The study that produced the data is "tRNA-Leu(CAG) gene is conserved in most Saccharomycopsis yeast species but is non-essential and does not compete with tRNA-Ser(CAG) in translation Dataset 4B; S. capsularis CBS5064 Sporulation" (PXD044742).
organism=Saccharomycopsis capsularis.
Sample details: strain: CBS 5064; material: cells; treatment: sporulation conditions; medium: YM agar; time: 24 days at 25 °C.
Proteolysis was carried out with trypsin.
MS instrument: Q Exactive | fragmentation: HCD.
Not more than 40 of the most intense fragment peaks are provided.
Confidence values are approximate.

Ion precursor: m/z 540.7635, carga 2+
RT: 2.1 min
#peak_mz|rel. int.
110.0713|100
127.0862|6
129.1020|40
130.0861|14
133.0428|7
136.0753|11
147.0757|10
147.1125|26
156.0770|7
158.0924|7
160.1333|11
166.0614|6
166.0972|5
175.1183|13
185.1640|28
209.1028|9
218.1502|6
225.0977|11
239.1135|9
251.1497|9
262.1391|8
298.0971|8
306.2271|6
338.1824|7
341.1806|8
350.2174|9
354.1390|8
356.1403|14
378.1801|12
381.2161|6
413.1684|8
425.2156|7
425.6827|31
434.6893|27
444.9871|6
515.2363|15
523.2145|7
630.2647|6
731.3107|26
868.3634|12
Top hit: VLHTDHC(+57.02)AK 99%
Mods: carbamidomethylation on C7
Chemical formula: C45H73N15O14S
Error: -5.3 ppm
Matched intensity: 69%
Bond coverage: 7 of 8
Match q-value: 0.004
Protein match: Fructose-bisphosphate aldolase (DASC09_045880, A0AAV5QQR6)
Residues: 106-114
Neutral mass: 1079.512 Da
Order not shown by the fragments: V1-L2
Peak annotations:
  110.0713 imm(H)
  129.1020 y1-H2O
  130.0861 y1-NH3
  133.0428 imm(C(cam))
  147.1125 y1
  185.1640 a2
  218.1502 y2
  239.1135 int. HT
  251.1497 int. LH
  298.0971 int. HC(+57.02)
  350.2174 b3
  354.1390 int. HTD
  378.1801 y3
  425.6827 y7-H2O++
  434.6893 y7++
  515.2363 y4
  630.2647 y5
  731.3107 y6
  868.3634 y7